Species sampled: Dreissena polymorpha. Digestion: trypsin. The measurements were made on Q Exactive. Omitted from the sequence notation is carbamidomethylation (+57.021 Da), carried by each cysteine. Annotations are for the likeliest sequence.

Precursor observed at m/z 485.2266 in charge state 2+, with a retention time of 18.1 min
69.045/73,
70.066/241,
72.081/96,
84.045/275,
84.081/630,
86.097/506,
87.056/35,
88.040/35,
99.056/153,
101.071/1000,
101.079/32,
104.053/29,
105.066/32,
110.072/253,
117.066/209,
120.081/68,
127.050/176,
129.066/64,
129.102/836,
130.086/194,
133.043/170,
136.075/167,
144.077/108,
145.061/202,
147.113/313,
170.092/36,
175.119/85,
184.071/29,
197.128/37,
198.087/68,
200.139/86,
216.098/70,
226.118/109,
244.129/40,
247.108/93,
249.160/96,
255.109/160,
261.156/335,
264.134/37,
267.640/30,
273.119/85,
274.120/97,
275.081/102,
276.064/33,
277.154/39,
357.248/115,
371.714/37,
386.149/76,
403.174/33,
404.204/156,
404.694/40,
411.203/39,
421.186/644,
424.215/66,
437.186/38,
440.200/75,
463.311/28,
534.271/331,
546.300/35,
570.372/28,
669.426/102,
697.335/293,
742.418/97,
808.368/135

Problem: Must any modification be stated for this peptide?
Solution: The answer is no.

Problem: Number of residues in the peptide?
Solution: It has 8 residues.

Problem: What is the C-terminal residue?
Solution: Lysine [K].

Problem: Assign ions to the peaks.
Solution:
ion	m/z
y1 +K	147.113
y2 +N	261.156
y3 +C	421.186
y4 +I	534.271
y4(2+)	267.640
y5 +Y	697.335
b2 +GS	145.061
b3 +Q	273.119
y1-H2O	129.102
y1-NH3	130.086
y2-NH3	244.129
y3-H2O	403.174
y6-NH3	808.368
b2-H2O	127.050
b3-H2O	255.109
a2	117.066
int(YIC)	437.186
Q-NH3 immonium	84.045
K-NH3 immonium	84.081
L/I immonium	86.097
N immonium	87.056
Q immonium	101.071
C(cam) immonium	133.043
Y immonium	136.075

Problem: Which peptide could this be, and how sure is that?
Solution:
1. GSQYICNK (99%)